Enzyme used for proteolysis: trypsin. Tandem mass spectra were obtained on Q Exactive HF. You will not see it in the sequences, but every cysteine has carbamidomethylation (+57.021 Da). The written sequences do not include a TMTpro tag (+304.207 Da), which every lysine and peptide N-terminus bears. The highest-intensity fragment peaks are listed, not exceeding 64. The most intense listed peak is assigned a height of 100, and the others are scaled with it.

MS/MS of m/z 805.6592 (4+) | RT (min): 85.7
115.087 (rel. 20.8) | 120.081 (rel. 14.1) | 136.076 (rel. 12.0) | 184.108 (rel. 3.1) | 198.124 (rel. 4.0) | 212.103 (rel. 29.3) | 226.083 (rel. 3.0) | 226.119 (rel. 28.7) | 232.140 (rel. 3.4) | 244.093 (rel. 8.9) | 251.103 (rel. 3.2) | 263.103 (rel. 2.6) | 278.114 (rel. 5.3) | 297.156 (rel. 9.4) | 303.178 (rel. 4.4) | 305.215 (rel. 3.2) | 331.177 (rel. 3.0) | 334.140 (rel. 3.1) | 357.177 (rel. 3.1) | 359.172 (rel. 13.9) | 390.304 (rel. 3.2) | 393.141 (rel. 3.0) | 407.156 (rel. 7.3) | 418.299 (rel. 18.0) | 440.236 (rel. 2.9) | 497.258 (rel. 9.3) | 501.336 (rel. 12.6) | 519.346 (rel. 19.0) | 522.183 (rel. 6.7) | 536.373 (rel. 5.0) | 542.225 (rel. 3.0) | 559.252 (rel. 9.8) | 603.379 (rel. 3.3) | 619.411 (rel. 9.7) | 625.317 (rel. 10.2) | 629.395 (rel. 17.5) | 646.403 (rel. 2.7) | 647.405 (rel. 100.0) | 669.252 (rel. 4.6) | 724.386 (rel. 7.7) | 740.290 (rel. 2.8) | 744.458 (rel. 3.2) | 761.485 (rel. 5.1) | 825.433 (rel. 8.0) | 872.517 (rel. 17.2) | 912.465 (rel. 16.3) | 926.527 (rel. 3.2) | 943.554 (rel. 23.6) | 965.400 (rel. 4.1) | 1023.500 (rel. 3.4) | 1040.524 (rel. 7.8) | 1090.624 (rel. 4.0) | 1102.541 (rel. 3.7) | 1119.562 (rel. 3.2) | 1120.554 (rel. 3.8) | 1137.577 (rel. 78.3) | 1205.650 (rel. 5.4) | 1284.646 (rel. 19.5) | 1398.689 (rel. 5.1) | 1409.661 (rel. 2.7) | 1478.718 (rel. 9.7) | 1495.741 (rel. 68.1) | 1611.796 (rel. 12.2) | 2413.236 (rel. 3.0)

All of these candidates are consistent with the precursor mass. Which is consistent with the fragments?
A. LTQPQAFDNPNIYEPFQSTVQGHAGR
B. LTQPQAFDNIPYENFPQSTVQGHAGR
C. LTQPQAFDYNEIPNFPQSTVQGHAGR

LTQPQAFDYNEIPNFPQSTVQGHAGR, option C. How many b and y ions does each candidate match? 18 for A, 20 for B and 22 for C.

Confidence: 99%
Ions assigned:
m/z 120.081: immonium F
m/z 136.076: immonium Y
m/z 184.108: internal PN-CO
m/z 198.124: internal QP-CO
m/z 212.103: internal PN
m/z 226.083: internal NE-H2O
m/z 226.119: internal QP
m/z 232.140: y2
m/z 244.093: internal NE
m/z 263.103: internal FD
m/z 278.114: internal YN
m/z 297.156: internal PQA
m/z 303.178: y3
m/z 305.215: intact tag
m/z 334.140: internal AFD
m/z 357.177: internal NEI
m/z 359.172: internal PNF
m/z 390.304: a1
m/z 393.141: internal DYN
m/z 407.156: internal YNE
m/z 418.299: b1
m/z 440.236: y4
m/z 497.258: y5
m/z 501.336: b2-H2O
m/z 519.346: b2
m/z 522.183: internal DYNE
m/z 559.252: internal PQAFD
m/z 619.411: a3
m/z 625.317: y6
m/z 629.395: b3-H2O
m/z 647.405: b3
m/z 724.386: y7
m/z 744.458: b4
m/z 825.433: y8
m/z 872.517: b5
m/z 912.465: y9
m/z 926.527: b6-NH3
m/z 943.554: b6
m/z 1023.500: y10-NH3
m/z 1040.524: y10
m/z 1090.624: b7
m/z 1119.562: y11-H2O
m/z 1120.554: y11-NH3
m/z 1137.577: y11
m/z 1205.650: b8
m/z 1284.646: y12
m/z 1398.689: y13
m/z 1478.718: y14-NH3
m/z 1495.741: y14
m/z 1611.796: b11